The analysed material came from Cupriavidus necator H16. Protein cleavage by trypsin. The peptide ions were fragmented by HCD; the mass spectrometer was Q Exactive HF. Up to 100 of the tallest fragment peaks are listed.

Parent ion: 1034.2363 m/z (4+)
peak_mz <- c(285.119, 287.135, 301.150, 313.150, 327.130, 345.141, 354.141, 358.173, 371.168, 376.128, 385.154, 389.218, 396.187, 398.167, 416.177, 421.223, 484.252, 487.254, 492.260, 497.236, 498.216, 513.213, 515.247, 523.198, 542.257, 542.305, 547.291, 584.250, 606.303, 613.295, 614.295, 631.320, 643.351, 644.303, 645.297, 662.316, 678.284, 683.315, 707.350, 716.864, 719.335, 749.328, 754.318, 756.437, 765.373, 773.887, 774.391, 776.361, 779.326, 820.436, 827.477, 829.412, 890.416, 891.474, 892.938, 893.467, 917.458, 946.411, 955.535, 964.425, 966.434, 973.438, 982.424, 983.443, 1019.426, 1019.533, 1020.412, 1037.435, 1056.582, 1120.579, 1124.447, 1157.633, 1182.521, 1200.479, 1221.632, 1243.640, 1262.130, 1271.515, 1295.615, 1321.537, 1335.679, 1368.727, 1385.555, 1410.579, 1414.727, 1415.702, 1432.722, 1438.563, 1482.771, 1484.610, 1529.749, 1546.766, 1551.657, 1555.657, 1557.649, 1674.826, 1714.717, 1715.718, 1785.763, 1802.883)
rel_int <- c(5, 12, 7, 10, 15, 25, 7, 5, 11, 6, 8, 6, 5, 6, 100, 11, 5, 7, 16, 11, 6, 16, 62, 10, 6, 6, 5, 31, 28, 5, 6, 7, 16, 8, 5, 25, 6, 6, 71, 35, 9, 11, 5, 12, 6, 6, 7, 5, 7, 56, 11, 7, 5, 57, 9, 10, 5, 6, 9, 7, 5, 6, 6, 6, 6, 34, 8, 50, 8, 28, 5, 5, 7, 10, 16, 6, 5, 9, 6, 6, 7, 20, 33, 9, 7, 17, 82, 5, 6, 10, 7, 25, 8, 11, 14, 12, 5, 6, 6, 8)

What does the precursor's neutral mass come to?
4132.916 Da, where the mass equals 4 times (m/z − 1.00728).

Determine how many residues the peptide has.
The peptide is 38 residues long.

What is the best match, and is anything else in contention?
1. DTQAVFGGNM[Oxidation]PSGC[Carbamidomethyl]LYASQAFIQQNPNTTQALTNAM[Oxidation]VR [0.99]

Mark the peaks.
421.223: y3; 492.260: y4; 606.303: y5; 707.350: y6; 820.436: y7; 891.474: y8; 1019.533: y9; 1120.579: y10; 1221.632: y11; 1335.679: y12; 1432.722: y13; 716.864: y13²⁺; 1546.766: y14; 773.887: y14²⁺; 1674.826: y15; 1802.883: y16; 345.141: b3; 416.177: b4; 515.247: b5; 662.316: b6; 719.335: b7; 776.361: b8; 1037.435: b10; 1438.563: b14; 1551.657: b15; 1714.717: b16; 1785.763: b17; 542.305: y5-CH4SO; 643.351: y6-CH4SO; 756.437: y7-CH4SO; 827.477: y8-CH4SO; 955.535: y9-CH4SO; 1056.582: y10-CH4SO; 1157.633: y11-CH4SO; 1368.727: y13-CH4SO; 1415.702: y13-NH3; 1482.771: y14-CH4SO; 1529.749: y14-NH3; 765.373: y14-NH3²⁺; 892.938: y16-H2O²⁺; 327.130: b3-H2O; 398.167: b4-H2O; 497.236: b5-H2O; 498.216: b5-NH3; 644.303: b6-H2O; 973.438: b10-CH4SO; 1019.426: b10-H2O; 1020.412: b10-NH3; 487.254: a5; 1410.579: a14; 287.135: internal ASQ; 301.150: internal TQA; 313.150: internal PNT; 358.173: internal ASQA; 371.168: internal QQN; 376.128: internal GGNM[Oxidation]; 389.218: internal FIQ; 484.252: internal IQQN; 542.257: internal PNTTQ; 613.295: internal PNTTQA; 774.391: y14²⁺ isotope; 1715.718: b16 isotope

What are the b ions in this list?
b3, b4, b5, b6, b7, b8, b10, b14, b15, b16 and b17.

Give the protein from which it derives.
ABC-type transporter, periplasmic component (H16_A2383, Q0K943), residues 221 to 258.

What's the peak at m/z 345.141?
The peak at m/z 345.141 is the ion b3, which here means the first 3 residues (DTQ), charge 1+.